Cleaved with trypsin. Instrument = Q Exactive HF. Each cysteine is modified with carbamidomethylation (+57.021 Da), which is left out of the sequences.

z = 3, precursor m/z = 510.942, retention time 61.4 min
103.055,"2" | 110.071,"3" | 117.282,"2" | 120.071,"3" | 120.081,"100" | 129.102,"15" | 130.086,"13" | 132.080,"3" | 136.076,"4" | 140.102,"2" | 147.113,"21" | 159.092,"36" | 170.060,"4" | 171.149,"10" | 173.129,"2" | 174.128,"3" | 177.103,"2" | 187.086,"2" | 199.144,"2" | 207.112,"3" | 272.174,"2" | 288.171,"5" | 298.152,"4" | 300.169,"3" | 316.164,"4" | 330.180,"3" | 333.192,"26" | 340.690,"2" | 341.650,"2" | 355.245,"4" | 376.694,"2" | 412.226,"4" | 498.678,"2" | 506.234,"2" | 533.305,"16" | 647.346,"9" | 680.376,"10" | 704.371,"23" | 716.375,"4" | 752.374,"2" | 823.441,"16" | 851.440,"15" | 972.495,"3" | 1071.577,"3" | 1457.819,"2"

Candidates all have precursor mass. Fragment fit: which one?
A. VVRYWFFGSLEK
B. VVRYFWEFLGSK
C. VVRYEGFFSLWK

Select C (VVRYEGFFSLWK). Matched b and y ion counts: 6 for A, 7 for B and 11 for C.

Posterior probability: 0.99
Fragment annotation:
120.081	Imm-F
129.102	y_1-18
130.086	y_1-17
136.076	Imm-Y
147.113	y_1
159.092	Imm-W
171.149	a_2
199.144	b_2
272.174	internal LW-28
300.169	internal LW
316.164	y_2-17
333.192	y_2
340.690	y_5^2
355.245	b_3
506.234	internal RYEG
533.305	y_4
647.346	b_5
680.376	y_5
704.371	b_6
716.375	y_11^2
823.441	a_7
851.440	b_7